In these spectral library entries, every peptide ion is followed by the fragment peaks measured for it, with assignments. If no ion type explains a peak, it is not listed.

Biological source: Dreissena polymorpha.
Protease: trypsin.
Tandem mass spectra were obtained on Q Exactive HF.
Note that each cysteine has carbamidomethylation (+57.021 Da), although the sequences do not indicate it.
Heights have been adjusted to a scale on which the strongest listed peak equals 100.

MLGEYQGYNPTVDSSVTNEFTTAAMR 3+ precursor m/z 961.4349
199.107[8] [internal-PT]
201.123[4] [internal-TV]
212.102[5] [internal-NP]
216.098[8] [internal-TN]
217.137[27] [a2]
244.092[6] [internal-NE]
245.132[15] [b2]
278.114[5] [internal-YN]
292.129[11] [internal-YQ]
300.156[7] [internal-LGE]
302.152[7] [b3]
306.160[11] [y2]
335.135[5] [internal-GYN]
345.139[6] [internal-TNE]
349.149[3] [internal-YQG]
350.136[8] [internal-GEY]
377.197[19] [y3]
413.203[29] [internal-PTVD]
431.197[13] [b4]
448.235[16] [y4]
500.238[7] [internal-PTVDS]
549.285[23] [y5]
650.331[36] [y6]
722.319[9] [b6]
779.348[8] [b7]
797.398[57] [y7]
908.423[8] [y8-H2O]
924.391[3] [b8-H2O]
925.385[3] [b8-NH3]
926.441[26] [y8]
942.395[16] [b8]
1023.456[9] [y9-NH3]
1038.438[6] [b9-H2O]
1039.432[12] [b9-NH3]
1040.481[47] [y9]
1056.447[25] [b9]
1123.519[6] [y10-H2O]
1124.515[14] [y10-NH3]
1141.532[100] [y10]
1223.567[5] [y11-NH3]
1236.543[10] [b11-H2O]
1240.600[27] [y11]
1254.548[7] [b11]
1327.638[18] [y12]
1414.661[13] [y13]
1512.661[8] [y14-NH3]
1529.697[28] [y14]
1628.749[8] [y15]
ID confidence: 99%